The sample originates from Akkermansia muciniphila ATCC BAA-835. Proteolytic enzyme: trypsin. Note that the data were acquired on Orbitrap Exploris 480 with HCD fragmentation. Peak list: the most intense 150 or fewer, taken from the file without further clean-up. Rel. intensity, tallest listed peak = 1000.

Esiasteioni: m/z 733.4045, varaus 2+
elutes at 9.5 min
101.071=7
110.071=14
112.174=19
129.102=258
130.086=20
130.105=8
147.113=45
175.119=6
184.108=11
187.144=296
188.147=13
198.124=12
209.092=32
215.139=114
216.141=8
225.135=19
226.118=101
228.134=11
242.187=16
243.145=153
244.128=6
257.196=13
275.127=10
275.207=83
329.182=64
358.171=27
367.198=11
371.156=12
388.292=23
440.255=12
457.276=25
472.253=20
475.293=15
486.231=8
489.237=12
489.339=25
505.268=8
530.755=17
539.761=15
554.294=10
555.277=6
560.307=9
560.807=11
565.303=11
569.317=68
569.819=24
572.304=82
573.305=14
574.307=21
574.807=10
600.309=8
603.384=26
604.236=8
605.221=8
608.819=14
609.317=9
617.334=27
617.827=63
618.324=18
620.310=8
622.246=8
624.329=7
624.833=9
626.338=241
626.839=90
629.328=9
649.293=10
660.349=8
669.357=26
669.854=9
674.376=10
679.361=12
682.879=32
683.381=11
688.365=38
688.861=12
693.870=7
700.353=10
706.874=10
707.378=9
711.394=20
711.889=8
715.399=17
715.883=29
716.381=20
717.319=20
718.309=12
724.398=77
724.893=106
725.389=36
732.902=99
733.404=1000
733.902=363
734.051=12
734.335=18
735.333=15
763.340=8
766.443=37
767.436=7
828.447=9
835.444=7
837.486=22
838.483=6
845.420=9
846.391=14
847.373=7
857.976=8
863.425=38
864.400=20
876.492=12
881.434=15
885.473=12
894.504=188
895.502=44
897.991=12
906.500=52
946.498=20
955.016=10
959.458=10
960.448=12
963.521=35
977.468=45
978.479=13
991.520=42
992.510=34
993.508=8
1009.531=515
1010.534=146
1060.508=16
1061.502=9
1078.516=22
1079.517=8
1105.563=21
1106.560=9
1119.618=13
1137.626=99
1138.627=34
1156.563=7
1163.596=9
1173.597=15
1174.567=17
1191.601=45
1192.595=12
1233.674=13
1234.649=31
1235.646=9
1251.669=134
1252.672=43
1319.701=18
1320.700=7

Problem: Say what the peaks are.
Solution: 147.113 [y1 +K], 275.207 [y2 +K], 388.292 [y3 +L], 489.339 [y4 +T], 603.384 [y5 +N], 766.443 [y6 +Y], 837.486 [y7 +A], 894.504 [y8 +G], 1009.531 [y9 +N(deam)], 505.268 [y9 2+], 1137.626 [y10 +K], 569.317 [y10 2+], 1251.669 [y11 +N], 626.338 [y11 2+], 682.879 [y12 2+ +I], 215.139 [b2 +TI], 329.182 [b3 +N], 457.276 [b4 +K], 572.304 [b5 +N(deam)], 629.328 [b6 +G], 863.425 [b8 +AY], 977.468 [b9 +N], 489.237 [b9 2+], 1078.516 [b10 +T], 539.761 [b10 2+], 1191.601 [b11 +L], 1319.701 [b12 +K], 660.349 [b12 2+], 129.102 [y1-H2O], 130.086 [y1-NH3], 257.196 [y2-H2O], 876.492 [y8-H2O], 991.520 [y9-H2O], 992.510 [y9-NH3], 1119.618 [y10-H2O], 560.307 [y10-H2O 2+], 560.807 [y10-NH3 2+], 1234.649 [y11-NH3], 617.334 [y11-H2O 2+], 617.827 [y11-NH3 2+], 554.294 [b5-H2O], 555.277 [b5-NH3], 845.420 [b8-H2O], 846.391 [b8-NH3], 959.458 [b9-H2O], 960.448 [b9-NH3], 1060.508 [b10-H2O], 530.755 [b10-H2O 2+], 1173.597 [b11-H2O], 1174.567 [b11-NH3], 187.144 [a2], 724.398 [parent-H2O 2+], 724.893 [parent-NH3 2+], 733.404 [parent 2+], 228.134 [internal IN], 242.187 [internal LK], 243.145 [internal NK], 244.128 [internal KN(deam)], 358.171 [internal NKN(deam)], 130.105 [y1-H2O isotope], 188.147 [a2 isotope], 216.141 [b2 isotope], 569.819 [y10 2+ isotope], 573.305 [b5 isotope], 618.324 [y11-NH3 2+ isotope], 626.839 [y11 2+ isotope], 683.381 [y12 2+ isotope], 725.389 [parent-NH3 2+ isotope], 733.902 [parent 2+ isotope], 838.483 [y7 isotope], 895.502 [y8 isotope], 978.479 [b9 isotope], 993.508 [y9-NH3 isotope], 1010.534 [y9 isotope], 1061.502 [b10-H2O isotope], 1079.517 [b10 isotope], 1138.627 [y10 isotope], 1192.595 [b11 isotope], 1235.646 [y11-NH3 isotope], 1252.672 [y11 isotope], 1320.700 [b12 isotope]

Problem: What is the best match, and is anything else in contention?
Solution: TINKN(deam)GAYNTLKK (99%)